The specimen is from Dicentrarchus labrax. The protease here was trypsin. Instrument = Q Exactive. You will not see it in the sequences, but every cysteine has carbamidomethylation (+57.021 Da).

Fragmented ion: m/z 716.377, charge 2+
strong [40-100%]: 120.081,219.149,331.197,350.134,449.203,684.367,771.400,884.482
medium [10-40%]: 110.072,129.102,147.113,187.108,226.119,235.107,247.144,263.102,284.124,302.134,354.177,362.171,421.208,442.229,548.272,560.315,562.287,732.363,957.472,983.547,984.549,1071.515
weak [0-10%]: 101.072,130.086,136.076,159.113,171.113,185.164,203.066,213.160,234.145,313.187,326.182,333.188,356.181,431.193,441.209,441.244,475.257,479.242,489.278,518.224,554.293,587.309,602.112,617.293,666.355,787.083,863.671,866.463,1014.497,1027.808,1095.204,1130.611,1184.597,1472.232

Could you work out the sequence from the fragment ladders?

The precursor, m/z 716.377 with charge state 2+, has neutral mass 1430.739 Da.

y ladder from the C-terminus, baseline water + proton = 19.018:
y1 147.113: +128.095 = K
y2 234.145: +87.032 = S
y3 331.197: +97.052 = P
y? 587.309: +256.112 = maybe Q + Q
y? 684.367: +97.058 = P
y? 771.400: +87.033 = S
y? 884.482: +113.082 = L/I
y? 983.547: +99.065 = V
y? 1130.611: +147.064 = F
MH+ exceeds the last y ion by 301.14, corresponding to a gap that this step does not resolve

The b ladder begins at 1.007 (a proton) and is read from the N-terminus:
b2 187.108: +186.101 = tentatively S + V, order unknown
b3 302.134: +115.026 = D
b4 449.203: +147.069 = F
b5 548.272: +99.069 = V

Reading, N- to C-terminus: {186.101}DFVLSP{256.112}PSK (unresolved stretches are given as masses). L stands for leucine or isoleucine, which have the same mass.

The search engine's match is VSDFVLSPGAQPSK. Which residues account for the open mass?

- VS: calculated 186.100, observed 186.101
- GAQ: calculated 256.117, observed 256.112
Peptide mass: 1430.741 Da (calculated).

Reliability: 0.99
Annotated peaks: 684.367 (y7); 771.400 (y8); 884.482 (y9); 331.197 (y3); 120.081 (imm F); 350.134 (internal SDF); 449.203 (b4); 219.149 (internal FV-CO); 247.144 (internal FV); 302.134 (b3); 421.208 (a4); 354.177 (internal PGAQ); 284.124 (b3-H2O); 235.107 (internal DF-CO); 362.171 (internal DFV); 984.549 (y10 isotope); 263.102 (internal DF); 147.113 (y1); 187.108 (b2); 983.547 (y10); 226.119 (internal QP); 129.102 (y1-H2O); 442.229 (y4-NH3); 548.272 (b5); 159.113 (a2); 234.145 (y2); 441.244 (y4-H2O); 313.187 (y3-H2O); 1130.611 (y11); 213.160 (internal VL); 130.086 (y1-NH3); 101.072 (imm Q); 587.309 (y6); 666.355 (y7-H2O); 475.257 (internal DFVL); 203.066 (internal SD); 431.193 (b4-H2O); 185.164 (internal VL-CO)